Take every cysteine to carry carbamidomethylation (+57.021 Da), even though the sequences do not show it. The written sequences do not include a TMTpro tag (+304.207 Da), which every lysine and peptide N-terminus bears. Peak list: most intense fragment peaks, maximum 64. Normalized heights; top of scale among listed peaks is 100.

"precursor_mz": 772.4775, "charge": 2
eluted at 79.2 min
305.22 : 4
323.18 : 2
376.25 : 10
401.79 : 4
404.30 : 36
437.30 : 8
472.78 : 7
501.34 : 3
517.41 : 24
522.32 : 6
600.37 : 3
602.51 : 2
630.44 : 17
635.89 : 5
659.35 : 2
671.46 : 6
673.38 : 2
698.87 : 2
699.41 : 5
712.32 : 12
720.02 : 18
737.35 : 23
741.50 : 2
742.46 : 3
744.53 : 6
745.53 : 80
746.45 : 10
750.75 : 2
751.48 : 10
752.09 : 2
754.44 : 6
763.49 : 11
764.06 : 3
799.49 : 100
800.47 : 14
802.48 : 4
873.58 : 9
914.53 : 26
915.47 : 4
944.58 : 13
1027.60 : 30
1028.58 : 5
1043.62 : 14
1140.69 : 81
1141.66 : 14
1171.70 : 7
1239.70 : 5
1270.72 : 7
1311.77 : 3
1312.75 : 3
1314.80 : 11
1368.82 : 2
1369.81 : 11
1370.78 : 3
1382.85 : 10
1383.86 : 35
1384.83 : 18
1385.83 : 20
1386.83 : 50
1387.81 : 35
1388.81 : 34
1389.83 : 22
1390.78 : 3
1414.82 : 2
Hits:
#1 VLLDGAAVQVVR	almost certain
Modifications: only the fixed ones | Formula: C63[13C]7H123N17[15N]2O19 | Calculated mass: 1542.9418 Da | From protein: 2-hydroxyhepta-2,4-diene-1,7-dioate isomerase (KY5_2588c, A0A291Q7V5) | Protein positions: 13-24
Marked peaks: {"a1": 376.25, "b1": 404.30, "y4": 501.34, "b2": 517.41, "y5": 600.37, "a3": 602.51, "b3": 630.44, "y6": 671.46, "y7": 742.46, "b4": 745.53, "b4 13C": 746.45, "prec-H2O 2+": 763.49, "y8": 799.49, "y8 13C": 800.47, "b5": 802.48, "b6": 873.58, "y9": 914.53, "y9 13C": 915.47, "b7": 944.58, "y10": 1027.60, "y10 13C": 1028.58, "b8": 1043.62, "y11": 1140.69, "y11 13C": 1141.66, "b9": 1171.70, "b10": 1270.72, "b11": 1369.81, "b11 13C": 1370.78}

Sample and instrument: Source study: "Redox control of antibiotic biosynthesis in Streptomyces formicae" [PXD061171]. Biological source: Streptomyces formicae. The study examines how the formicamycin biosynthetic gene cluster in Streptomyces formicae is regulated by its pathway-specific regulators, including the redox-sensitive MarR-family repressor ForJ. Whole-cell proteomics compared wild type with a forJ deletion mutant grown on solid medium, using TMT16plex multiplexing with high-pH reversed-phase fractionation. Experimental condition: material: whole-cell biomass; medium: SFM agar; time: 5 days growth. The protein sample was treated with trypsin for digestion. Mass spectrometer: Orbitrap Eclipse. Fragmentation method: CID. Fragment tolerance: 0.5 m/z.